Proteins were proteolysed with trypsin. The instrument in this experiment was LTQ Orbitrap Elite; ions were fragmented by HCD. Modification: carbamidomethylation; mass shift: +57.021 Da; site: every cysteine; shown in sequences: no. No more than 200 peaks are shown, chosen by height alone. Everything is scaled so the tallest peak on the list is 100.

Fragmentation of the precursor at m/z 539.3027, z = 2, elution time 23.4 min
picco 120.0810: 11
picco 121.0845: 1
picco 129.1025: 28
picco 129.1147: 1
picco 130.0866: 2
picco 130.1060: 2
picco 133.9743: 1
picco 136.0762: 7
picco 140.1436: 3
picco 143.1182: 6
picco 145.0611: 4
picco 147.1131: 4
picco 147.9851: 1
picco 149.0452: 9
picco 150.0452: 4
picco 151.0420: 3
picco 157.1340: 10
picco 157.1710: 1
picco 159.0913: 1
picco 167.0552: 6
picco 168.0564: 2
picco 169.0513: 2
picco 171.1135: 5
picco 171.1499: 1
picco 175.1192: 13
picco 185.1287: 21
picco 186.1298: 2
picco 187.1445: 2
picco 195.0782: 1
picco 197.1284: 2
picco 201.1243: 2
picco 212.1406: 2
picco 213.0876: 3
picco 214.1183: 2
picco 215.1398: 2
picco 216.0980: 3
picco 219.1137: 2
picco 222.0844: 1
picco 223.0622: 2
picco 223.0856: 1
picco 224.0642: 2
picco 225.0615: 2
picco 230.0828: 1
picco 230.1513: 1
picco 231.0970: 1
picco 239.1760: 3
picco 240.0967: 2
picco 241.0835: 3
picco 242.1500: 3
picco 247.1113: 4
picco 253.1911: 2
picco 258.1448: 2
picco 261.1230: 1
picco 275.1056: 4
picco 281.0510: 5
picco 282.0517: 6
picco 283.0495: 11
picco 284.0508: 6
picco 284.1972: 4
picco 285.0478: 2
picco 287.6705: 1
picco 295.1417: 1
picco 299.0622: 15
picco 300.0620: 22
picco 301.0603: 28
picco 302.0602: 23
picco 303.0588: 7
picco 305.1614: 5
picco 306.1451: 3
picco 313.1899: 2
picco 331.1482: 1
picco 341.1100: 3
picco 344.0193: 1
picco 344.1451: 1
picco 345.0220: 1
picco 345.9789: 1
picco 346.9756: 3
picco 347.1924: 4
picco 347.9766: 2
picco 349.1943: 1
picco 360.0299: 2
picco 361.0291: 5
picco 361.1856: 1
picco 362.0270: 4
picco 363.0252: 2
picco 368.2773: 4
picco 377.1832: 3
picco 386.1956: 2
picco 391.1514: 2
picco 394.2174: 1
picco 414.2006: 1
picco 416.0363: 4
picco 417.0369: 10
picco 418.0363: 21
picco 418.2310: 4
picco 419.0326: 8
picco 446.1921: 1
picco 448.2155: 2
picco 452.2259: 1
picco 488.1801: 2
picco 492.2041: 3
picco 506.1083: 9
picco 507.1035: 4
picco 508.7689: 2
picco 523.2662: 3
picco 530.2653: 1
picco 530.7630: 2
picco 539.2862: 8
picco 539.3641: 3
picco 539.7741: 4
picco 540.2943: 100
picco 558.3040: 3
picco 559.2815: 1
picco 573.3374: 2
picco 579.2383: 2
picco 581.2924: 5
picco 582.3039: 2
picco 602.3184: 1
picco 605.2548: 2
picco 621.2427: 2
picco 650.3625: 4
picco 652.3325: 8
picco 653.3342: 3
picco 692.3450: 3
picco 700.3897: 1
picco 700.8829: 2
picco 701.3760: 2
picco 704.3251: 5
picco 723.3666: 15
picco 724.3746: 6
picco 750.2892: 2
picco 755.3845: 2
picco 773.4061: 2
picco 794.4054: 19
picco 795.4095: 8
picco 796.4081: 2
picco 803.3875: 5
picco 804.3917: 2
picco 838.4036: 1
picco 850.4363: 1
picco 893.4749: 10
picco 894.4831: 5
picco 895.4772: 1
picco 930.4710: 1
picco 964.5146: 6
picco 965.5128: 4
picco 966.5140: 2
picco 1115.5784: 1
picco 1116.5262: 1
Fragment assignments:
y_1-H2O 129.1025
y_1-NH3 130.0866
y_1-H2O M+1 130.1060
Imm-Y 136.0762
y_1 147.1131
a_2 157.1340
b_2 185.1287
b_2 M+1 186.1298
internal AAA 214.1183
internal AVA 242.1500
y_2-H2O 258.1448
b_3 284.1972
internal AAY 306.1451
internal AVAA 313.1899
y_3 347.1924
internal AAAY 377.1832
y_4 418.2310
y_5 581.2924
y_6 652.3325
y_6 M+1 653.3342
y_7 723.3666
y_7 M+1 724.3746
y_8 794.4054
y_8 M+1 795.4095
y_8 M+2 796.4081
y_9 893.4749
y_9 M+1 894.4831
y_10 964.5146
y_10 M+1 965.5128
y_10 M+2 966.5140
Suggested sequence: IAVAAAYAAEK
ID confidence: high
Next best: n/a
Mods: none | Molecular formula: C49H80N12O15 | Matched intensity: 27% | Bonds covered: 9 of 10 | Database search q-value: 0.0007 | Measured neutral mass: 1076.591 Da